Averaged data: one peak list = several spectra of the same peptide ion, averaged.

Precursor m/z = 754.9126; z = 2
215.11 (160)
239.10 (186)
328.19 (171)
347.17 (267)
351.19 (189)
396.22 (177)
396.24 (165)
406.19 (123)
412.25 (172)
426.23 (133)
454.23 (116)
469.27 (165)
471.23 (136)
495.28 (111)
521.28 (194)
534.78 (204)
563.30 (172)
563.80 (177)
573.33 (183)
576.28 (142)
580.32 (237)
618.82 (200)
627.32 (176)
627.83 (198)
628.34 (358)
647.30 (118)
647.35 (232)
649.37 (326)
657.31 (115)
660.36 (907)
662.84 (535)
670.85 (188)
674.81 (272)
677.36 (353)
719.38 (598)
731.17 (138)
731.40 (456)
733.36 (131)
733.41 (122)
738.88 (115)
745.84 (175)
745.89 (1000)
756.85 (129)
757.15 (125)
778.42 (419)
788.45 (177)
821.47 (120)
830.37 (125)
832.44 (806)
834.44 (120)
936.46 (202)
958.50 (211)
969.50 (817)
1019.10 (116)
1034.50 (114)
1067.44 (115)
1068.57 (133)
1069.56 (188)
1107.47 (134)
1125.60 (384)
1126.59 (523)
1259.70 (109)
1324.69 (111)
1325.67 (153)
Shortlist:
#1 ALAQGVHTASIIDGR, 0.99
PTMs: none | Molecular formula: C64H109N21O21 | Monoisotopic mass: 1507.8107 Da
Labelled peaks: 347.17 = y3, 573.33 = y5, 660.36 = y6, 731.40 = y7, 832.44 = y8, 969.50 = y9, 1068.57 = y10, 534.78 = y10++, 1125.60 = y11, 563.30 = y11++, 627.32 = y12++, 1324.69 = y13, 662.84 = y13++, 719.38 = y14++, 677.36 = b7, 778.42 = b8, 936.46 = b10, 215.11 = y2-NH3, 618.82 = y12-NH3++, 649.37 = a7, 745.89 = p-H2O++, 563.80 = y11++ 13C, 627.83 = y12++ 13C, 1126.59 = y11 13C

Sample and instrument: The sample material stems from Zea mays. Fragment ions were generated by CID.